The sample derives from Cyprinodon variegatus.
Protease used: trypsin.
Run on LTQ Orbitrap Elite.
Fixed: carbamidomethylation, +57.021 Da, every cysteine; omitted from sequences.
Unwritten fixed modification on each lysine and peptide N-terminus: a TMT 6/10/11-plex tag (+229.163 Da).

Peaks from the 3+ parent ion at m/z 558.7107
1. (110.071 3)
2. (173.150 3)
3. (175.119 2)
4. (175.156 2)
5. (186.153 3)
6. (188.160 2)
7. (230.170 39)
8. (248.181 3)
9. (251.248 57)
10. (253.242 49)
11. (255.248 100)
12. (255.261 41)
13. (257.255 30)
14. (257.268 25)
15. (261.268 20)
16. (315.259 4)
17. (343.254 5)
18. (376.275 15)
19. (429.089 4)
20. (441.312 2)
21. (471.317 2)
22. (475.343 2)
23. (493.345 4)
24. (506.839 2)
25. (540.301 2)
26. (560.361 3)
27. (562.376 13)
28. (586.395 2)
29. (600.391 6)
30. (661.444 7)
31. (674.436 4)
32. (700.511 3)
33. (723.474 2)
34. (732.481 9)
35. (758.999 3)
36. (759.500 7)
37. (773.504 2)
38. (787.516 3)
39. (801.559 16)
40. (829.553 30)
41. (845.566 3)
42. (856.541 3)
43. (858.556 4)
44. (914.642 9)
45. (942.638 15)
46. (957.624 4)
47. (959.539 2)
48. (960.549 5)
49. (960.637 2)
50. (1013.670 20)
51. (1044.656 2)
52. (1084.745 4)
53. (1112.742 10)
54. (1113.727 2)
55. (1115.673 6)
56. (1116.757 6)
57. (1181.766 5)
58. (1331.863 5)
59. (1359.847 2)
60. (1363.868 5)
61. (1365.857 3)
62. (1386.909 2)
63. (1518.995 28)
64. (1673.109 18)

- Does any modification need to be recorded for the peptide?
  The answer is no.

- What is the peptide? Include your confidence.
  IKEIAVSVK
Est. probability: 99%
Not ruled out: -

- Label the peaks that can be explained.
  376.275 = y1 | 475.343 = y2 | 562.376 = y3 | 661.444 = y4 | 732.481 = y5 | 845.566 = y6 | 1331.863 = y8 | 343.254 = b1 | 700.511 = b2 | 829.553 = b3 | 942.638 = b4 | 1013.670 = b5 | 1112.742 = b6 | 600.391 = b7 2+ | 1181.766 = b7-H2O | 315.259 = a1 | 801.559 = a3 | 914.642 = a4 | 1084.745 = a6 | 230.170 = whole tag

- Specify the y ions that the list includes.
  y1, y2, y3, y4, y5, y6 and y8.

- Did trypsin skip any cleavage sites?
  Yes; the enzyme missed 1, after K2.

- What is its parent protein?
  T-complex protein 1 subunit eta (A0A3Q2CMR5), residues 136 to 144 (not unique: other genes encoding it, 1).